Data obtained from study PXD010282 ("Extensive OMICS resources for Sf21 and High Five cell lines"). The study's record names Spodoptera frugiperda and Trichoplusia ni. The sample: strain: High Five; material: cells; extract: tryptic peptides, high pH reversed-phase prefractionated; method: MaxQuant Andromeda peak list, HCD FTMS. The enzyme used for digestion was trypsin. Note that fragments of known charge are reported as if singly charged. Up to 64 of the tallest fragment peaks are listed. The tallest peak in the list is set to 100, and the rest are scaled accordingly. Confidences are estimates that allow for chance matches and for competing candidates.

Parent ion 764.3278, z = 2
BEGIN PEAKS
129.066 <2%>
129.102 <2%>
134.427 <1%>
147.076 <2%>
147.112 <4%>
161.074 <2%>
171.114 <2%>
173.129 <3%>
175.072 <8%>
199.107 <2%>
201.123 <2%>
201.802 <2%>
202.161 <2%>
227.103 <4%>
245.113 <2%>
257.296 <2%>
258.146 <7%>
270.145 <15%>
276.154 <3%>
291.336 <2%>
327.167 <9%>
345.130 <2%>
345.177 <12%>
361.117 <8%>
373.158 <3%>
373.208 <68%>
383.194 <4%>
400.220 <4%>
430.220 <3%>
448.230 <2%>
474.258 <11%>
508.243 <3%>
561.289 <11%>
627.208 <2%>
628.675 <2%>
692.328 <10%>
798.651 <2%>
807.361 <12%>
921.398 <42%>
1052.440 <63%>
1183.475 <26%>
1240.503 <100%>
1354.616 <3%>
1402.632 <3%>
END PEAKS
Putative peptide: SSIGMMNDMSTPEK
Confidence: very strong
Formula: C60H102N16O24S3
Calculated mass: 1526.6415 Da
Explained intensity: 90%
Bonds covered: 12 of 13
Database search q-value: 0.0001
Source protein: Mitotic spindle assembly checkpoint protein MAD1 (LOC113504159, A0A7E5WPQ0)
Position in protein: 60-73
Organism: Trichoplusia ni
Order taken from the database: none
Fragment assignments:
1240.503 → y(11)
373.208 → y(3)
1052.440 → y(9)
921.398 → y(8)
1183.475 → y(10)
270.145 → b(3)-H2O
345.177 → b(4)
807.361 → y(7)
474.258 → y(4)
561.289 → y(5)
692.328 → y(6)
327.167 → b(4)-H2O
361.117 → int MND
175.072 → b(2)
258.146 → y(2)-H2O
147.112 → y(1)
227.103 → int PE
173.129 → int SI-CO
276.154 → y(2)
147.076 → a(2)
201.123 → int SI
199.107 → int TP
171.114 → int IG
129.102 → y(1)-H2O